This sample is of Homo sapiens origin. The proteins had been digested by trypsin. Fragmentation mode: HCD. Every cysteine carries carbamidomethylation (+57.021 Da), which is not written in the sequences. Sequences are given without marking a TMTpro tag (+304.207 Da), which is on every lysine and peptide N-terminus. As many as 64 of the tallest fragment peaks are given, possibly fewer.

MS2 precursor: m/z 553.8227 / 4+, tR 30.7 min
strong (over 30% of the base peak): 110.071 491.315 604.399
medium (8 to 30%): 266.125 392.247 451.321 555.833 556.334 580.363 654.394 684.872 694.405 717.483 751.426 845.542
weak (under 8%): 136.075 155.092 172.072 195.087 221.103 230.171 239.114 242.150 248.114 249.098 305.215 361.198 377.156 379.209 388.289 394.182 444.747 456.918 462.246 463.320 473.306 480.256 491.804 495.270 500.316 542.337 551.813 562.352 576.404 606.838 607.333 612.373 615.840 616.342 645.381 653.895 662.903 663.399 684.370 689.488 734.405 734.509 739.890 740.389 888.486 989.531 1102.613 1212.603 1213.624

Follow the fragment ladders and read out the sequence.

The precursor ion (m/z 553.8227, charge 4+) has a neutral mass of 2211.262 Da.

Reading the y ions from the C-terminus, with water plus a proton (19.018) as the start:
y1 451.321: +432.303 = K(+304.21)
y2 580.363: +129.042 = E
y3 694.405: +114.042 = N
y4 751.426: +57.021 = G
y5 888.486: +137.060 = H
y6 989.531: +101.045 = T
y7 1102.613: +113.082 = L/I
Remaining mass between the last y ion and MH+: 1109.66 = residues left unassigned

b ions, from the N-terminus, starting at a proton (1.007):
b1 392.247: +391.240 = S with the terminal +304.21
b2 491.315: +99.068 = V
b3 604.399: +113.084 = L/I
b4 717.483: +113.084 = L/I
b5 845.542: +128.059 = Q

b 845.542 plus y 1102.613 differs from the neutral mass plus two protons by 265.12 = perhaps H + Q (order unknown)

Sequence with mass gaps: SVLLQ{265.12}LTHGNEK. I and L are not distinguished.

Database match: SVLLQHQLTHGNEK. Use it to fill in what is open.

265.12 = HQ (calculated 265.117)
The whole peptide comes to 2211.262 Da, against 2211.262 measured.

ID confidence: firm
Peaks accounted for:
mz,ion
110.07,imm. H
172.07,int. GN
195.09,int. HG
221.10,int. TH-H2O
239.11,int. TH
242.15,int. LQ
266.13,int. QH
305.22,whole tag
379.21,int. LQH
392.25,b1
394.18,int. QHQ
444.75,y5 2+
451.32,y1
463.32,a2
473.31,b2-H2O
480.26,int. HQLT
491.32,b2
491.80,b6 2+
495.27,y6 2+
551.81,y7 2+
555.83,b7 2+
556.33,b7 2+ isotope
562.35,y2-H2O
576.40,a3
580.36,y2
604.40,b3
606.84,y8-H2O 2+
607.33,y8-NH3 2+
612.37,b8 2+
615.84,y8 2+
616.34,y8 2+ isotope
653.90,b9-H2O 2+
662.90,b9 2+
684.37,y9 2+
689.49,a4
694.41,y3
717.48,b4
734.41,y4-NH3
739.89,y10-NH3 2+
740.39,y10-NH3 2+ isotope
751.43,y4
845.54,b5
888.49,y5
989.53,y6
1102.61,y7